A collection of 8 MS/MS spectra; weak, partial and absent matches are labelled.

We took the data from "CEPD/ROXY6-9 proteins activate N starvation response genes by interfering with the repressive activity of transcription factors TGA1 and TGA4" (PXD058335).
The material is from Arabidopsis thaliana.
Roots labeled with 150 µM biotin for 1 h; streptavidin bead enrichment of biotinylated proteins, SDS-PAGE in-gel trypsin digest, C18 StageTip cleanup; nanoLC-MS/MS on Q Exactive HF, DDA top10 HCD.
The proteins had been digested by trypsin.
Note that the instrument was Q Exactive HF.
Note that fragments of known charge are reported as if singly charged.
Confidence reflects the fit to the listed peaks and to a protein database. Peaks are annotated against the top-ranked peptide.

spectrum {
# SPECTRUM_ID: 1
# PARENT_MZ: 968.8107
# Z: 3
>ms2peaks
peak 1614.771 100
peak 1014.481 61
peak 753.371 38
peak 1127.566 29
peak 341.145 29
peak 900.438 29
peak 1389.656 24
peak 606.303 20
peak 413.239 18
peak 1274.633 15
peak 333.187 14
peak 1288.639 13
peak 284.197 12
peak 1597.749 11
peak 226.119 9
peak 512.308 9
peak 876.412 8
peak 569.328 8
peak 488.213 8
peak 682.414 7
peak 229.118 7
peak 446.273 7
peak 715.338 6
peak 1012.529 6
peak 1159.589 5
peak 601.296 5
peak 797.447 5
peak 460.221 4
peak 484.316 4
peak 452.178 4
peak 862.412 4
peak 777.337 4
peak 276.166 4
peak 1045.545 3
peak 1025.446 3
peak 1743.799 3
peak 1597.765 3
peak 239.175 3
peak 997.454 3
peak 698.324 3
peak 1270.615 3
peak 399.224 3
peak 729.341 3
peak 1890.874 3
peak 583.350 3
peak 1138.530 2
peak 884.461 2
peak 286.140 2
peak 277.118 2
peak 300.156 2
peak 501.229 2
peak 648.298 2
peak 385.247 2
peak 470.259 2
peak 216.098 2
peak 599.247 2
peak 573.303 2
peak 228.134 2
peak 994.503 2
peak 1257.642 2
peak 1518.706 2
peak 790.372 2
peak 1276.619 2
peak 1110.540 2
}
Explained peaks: 216.10 (SQ internal); 226.12 (PQ internal); 228.13 (LN internal); 229.12 (VE internal); 276.17 (y2); 277.12 (FE internal); 284.20 (b3); 286.14 (EVG internal); 333.19 (y3); 341.15 (PQD internal); 385.25 (a4); 399.22 (EVGL internal); 413.24 (b4); 446.27 (y4); 484.32 (a5); 488.21 (PQDF internal); 512.31 (b5); 569.33 (b6); 601.30 (PQDFL internal); 606.30 (y5); 682.41 (b7); 715.34 (PQDFLN internal); 753.37 (y6); 900.44 (y7); 997.45 (y8-NH3); 1012.53 (b10); 1014.48 (y8); 1110.54 (y9-NH3); 1127.57 (y9); 1159.59 (b11); 1274.63 (y10); 1288.64 (b12); 1389.66 (y11); 1597.75 (y13-NH3); 1614.77 (y13); 1743.80 (y14); 1890.87 (y15)
Proposed peptides:
#1 ALVEVGLDSQFEPQDFLNFFC(cam)LGTR at M+2 - confident, 99%
Molecular formula: C132H196N32O40S | Calculated monoisotopic mass: 2901.4007 Da | Matched intensity: 87% | Backbone bonds with an ion: 18 of 24 | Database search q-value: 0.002 | Observed mass: 2903.410 Da (M+2 peak)

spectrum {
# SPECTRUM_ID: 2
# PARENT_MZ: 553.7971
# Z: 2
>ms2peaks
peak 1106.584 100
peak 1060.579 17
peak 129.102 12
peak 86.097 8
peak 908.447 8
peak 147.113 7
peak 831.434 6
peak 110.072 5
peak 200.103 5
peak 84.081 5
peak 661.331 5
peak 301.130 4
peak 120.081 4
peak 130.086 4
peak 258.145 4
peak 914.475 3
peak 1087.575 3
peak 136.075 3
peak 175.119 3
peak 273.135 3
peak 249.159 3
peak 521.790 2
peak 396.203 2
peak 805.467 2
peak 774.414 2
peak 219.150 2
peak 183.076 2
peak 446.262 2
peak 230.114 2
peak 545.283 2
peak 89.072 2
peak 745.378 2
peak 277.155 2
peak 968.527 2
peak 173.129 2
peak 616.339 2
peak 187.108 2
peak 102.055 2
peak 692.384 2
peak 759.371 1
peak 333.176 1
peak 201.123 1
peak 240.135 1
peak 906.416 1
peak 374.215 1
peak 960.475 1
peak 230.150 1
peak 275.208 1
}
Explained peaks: 84.08 (imm. K-NH3); 86.10 (imm. L/I); 102.06 (imm. E); 120.08 (imm. F); 129.10 (y1-H2O); 130.09 (y1-NH3); 147.11 (y1); 219.15 (a2); 258.15 (y2-H2O); 333.18 (y3); 446.26 (y4); 545.28 (prec-NH3²⁺); 661.33 (b5); 774.41 (b6); 831.43 (b7); 960.48 (b8); 1106.58 (prec)
Proposed peptides:
#1 FVREELGT(fo)K - probable, 90%
Molecular formula: C49H79N13O16 | Calculated monoisotopic mass: 1105.5768 Da | Matched intensity: 65% | Backbone bonds with an ion: 4 of 8 | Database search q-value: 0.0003 | Observed mass: 1105.580 Da

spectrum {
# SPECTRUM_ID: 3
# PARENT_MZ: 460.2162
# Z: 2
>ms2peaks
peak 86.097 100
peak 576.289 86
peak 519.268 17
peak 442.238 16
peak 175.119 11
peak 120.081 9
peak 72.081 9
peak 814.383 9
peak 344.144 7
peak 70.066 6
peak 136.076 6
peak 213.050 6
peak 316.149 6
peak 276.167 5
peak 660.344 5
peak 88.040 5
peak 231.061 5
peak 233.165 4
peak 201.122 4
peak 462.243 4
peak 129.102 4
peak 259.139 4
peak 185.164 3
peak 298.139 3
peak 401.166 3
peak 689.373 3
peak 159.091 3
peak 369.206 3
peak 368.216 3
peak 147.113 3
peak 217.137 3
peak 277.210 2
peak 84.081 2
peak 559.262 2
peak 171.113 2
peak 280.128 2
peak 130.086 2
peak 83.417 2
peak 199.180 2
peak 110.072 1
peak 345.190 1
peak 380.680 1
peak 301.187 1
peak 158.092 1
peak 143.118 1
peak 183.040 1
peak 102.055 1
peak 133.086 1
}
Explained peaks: 86.10 (imm. L/I); 88.04 (a1); 143.12 (LG-CO internal); 158.09 (y1-NH3); 159.09 (imm. W); 171.11 (LG internal); 175.12 (y1); 213.05 (b2-H2O); 231.06 (b2); 259.14 (y2-NH3); 276.17 (y2); 316.15 (a3); 344.14 (b3); 345.19 (y6²⁺); 401.17 (b4); 462.24 (y3); 519.27 (y4); 559.26 (y5-NH3); 576.29 (y5); 689.37 (y6)
Proposed peptides:
#1 (fo)-SDLGGWTR - likely, 80%
#2 S(fo)DLGGWTR - unlikely, 5%
Observed mass: 918.418 Da

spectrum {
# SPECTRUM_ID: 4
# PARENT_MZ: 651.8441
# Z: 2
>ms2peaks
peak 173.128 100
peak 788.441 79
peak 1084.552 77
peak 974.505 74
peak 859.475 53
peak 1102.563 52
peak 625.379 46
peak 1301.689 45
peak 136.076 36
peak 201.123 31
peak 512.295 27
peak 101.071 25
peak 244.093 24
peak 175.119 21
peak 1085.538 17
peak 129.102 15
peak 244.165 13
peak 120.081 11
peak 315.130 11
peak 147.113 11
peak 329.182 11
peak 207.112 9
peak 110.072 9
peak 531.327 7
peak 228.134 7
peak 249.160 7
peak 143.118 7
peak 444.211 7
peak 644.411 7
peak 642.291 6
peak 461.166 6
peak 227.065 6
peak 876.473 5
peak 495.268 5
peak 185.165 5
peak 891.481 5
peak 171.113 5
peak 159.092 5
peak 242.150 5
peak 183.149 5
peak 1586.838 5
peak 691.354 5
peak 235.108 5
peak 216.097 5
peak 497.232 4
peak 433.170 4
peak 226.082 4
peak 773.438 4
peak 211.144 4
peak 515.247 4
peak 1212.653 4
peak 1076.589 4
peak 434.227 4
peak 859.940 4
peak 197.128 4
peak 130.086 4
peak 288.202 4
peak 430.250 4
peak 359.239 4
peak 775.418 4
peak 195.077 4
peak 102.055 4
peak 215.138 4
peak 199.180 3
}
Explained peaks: 101.07 (imm. Q); 110.07 (imm. H); 136.08 (imm. Y); 173.13 (a2); 175.12 (y1); 201.12 (b2); 207.11 (AY-CO internal); 216.10 (QD-CO internal); 235.11 (AY internal); 242.15 (IQ internal); 244.09 (QD internal); 288.20 (y2); 315.13 (QDA internal); 329.18 (b3); 359.24 (y3); 444.21 (b4); 495.27 (y4-NH3); 497.23 (b5-H2O); 512.30 (y4); 515.25 (b5); 625.38 (y5); 788.44 (y6); 859.48 (y7); 974.51 (y8); 1084.55 (y9-H2O); 1085.54 (y9-NH3); 1102.56 (y9)
Proposed peptides:
#1 SIQDAYIH(ox)AIR - probable, 90%
Molecular formula: C57H91N17O18 | Calculated monoisotopic mass: 1301.6728 Da | Matched intensity: 75% | Backbone bonds with an ion: 9 of 10 | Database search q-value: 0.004 | Observed mass: 1301.674 Da

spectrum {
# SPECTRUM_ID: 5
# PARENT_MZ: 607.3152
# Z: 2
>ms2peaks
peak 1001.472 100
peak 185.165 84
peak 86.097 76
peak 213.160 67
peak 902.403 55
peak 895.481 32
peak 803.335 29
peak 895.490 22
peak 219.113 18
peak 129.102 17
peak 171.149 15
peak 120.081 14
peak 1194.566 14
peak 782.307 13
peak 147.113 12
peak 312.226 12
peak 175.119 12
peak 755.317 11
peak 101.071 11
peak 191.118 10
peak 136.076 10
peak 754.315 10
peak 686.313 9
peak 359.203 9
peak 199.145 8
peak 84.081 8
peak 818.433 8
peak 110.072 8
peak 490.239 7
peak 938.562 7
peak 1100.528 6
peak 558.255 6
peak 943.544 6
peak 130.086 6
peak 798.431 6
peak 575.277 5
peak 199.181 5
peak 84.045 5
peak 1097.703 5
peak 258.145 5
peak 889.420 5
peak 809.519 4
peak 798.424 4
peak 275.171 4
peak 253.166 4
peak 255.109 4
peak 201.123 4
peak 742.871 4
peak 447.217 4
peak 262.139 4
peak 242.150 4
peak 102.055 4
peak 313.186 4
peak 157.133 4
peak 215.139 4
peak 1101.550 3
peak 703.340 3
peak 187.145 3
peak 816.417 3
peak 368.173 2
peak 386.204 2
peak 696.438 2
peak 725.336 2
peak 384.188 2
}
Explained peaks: 84.05 (imm. E-H2O); 86.10 (imm. L/I); 102.06 (imm. E); 171.15 (VV-CO internal); 175.12 (y1); 185.17 (a2); 199.15 (VV internal); 213.16 (b2); 312.23 (b3); 359.20 (y3); 490.24 (y4); 803.34 (y7); 902.40 (y8); 1001.47 (y9); 1100.53 (y10)
Proposed peptides:
#1 IVVVD(-h2o)SEMPSR - likely, 70%
#2 IVVVDSE(-h2o)MPSR - unlikely, 15%
#3 IVVVDS(-h2o)EMPSR - unlikely, 5%
Observed mass: 1212.616 Da

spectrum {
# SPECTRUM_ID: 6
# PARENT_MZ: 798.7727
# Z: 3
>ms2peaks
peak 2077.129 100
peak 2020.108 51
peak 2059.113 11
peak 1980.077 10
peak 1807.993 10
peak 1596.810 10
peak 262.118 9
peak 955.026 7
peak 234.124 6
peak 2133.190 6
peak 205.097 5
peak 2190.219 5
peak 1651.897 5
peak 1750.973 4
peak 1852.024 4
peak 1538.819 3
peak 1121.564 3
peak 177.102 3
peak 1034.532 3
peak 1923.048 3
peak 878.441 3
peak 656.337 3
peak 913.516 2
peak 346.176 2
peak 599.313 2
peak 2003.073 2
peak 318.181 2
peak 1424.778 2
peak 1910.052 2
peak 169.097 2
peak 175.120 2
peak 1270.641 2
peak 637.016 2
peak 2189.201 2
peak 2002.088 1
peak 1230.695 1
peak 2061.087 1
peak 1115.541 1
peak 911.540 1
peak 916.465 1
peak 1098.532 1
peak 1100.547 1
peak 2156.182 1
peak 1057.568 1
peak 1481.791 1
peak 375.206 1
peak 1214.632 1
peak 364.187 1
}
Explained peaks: 169.10 (PA internal); 175.12 (y1); 177.10 (a2); 205.10 (b2); 318.18 (b3); 911.54 (y9); 955.03 (y17²⁺); 1230.70 (y11); 1424.78 (y12); 1538.82 (y13); 1651.90 (y14); 1807.99 (y16); 1980.08 (y18); 2059.11 (y19-H2O); 2077.13 (y19); 2190.22 (y20)
Proposed peptides:
#1 GFLPATGVLNH(cam)YRPVAVSPSVR - likely, 70%
Observed mass: 2393.296 Da

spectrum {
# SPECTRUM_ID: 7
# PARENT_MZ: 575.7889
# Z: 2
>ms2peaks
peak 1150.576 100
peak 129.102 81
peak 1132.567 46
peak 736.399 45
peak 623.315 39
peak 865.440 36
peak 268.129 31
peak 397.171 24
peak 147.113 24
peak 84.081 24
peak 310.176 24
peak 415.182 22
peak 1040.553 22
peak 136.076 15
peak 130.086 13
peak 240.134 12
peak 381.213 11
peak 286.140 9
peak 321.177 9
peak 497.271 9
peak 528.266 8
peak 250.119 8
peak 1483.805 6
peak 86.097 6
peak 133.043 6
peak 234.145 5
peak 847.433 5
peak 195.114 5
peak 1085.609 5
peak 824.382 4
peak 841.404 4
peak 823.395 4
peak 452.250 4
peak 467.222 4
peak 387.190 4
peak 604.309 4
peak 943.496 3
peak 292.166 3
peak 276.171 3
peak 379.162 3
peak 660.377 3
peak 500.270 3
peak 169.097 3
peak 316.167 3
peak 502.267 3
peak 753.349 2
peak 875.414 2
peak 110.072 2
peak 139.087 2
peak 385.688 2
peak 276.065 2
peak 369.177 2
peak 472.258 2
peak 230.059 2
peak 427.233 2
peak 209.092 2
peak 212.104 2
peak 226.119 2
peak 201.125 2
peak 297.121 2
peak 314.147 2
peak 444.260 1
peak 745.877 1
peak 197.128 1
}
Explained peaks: 84.08 (imm. K-NH3); 86.10 (imm. L/I); 129.10 (y1-H2O); 130.09 (y1-NH3); 136.08 (imm. Y); 147.11 (y1); 268.13 (b2-H2O); 286.14 (b2); 292.17 (y2-H2O); 310.18 (y2); 314.15 (GNAA internal); 381.21 (y3); 385.69 (b7²⁺); 387.19 (a3); 397.17 (b3-H2O); 415.18 (b3); 452.25 (y4); 497.27 (y9²⁺); 500.27 (a4); 528.27 (b4); 623.32 (y6); 736.40 (y7); 823.40 (b8-H2O); 824.38 (b8-NH3); 841.40 (b8); 847.43 (y8-H2O); 865.44 (y8); 1150.58 (prec)
Proposed peptides:
#1 (fo)-EKELGNAAYK - probable, 85%
Molecular formula: C50H79N13O18 | Calculated monoisotopic mass: 1149.5666 Da | Matched intensity: 75% | Backbone bonds with an ion: 8 of 9 | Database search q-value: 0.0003 | Observed mass: 1149.563 Da

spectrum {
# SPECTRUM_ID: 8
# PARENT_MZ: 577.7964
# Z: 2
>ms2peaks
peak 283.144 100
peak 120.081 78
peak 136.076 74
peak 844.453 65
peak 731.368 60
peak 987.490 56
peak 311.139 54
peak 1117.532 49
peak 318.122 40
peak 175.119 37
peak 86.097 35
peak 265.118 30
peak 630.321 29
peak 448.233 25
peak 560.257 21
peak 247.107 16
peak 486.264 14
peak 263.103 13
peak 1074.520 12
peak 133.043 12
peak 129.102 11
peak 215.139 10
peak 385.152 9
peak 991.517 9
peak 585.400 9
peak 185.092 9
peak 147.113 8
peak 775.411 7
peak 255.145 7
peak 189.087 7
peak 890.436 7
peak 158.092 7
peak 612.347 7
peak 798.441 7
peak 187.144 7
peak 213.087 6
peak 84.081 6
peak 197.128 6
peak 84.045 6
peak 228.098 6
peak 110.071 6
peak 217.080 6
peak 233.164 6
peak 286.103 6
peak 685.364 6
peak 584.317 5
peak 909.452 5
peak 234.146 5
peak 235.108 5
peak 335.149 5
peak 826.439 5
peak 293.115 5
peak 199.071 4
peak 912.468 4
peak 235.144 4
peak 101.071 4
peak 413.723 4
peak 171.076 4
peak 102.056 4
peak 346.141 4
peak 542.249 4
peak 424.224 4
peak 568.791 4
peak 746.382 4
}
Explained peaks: 86.10 (imm. L/I); 120.08 (imm. F); 136.08 (imm. Y); 158.09 (y1-NH3); 175.12 (y1); 187.14 (LT-CO internal); 189.09 (S(fo)T-CO internal); 197.13 (LT-H2O internal); 199.07 (S(fo)T-H2O internal); 215.14 (LT internal); 217.08 (S(fo)T internal); 255.15 (y2-NH3); 283.14 (a2); 311.14 (b2); 413.72 (y8-H2O²⁺); 424.22 (b3); 568.79 (prec-H2O²⁺); 630.32 (y6); 731.37 (y7); 826.44 (y8-H2O); 844.45 (y8); 991.52 (y9)
Proposed peptides:
#1 YFLTAS(fo)TAPR - possible, 55%
#2 YFLTAST(fo)APR - unlikely, 30%
Observed mass: 1153.578 Da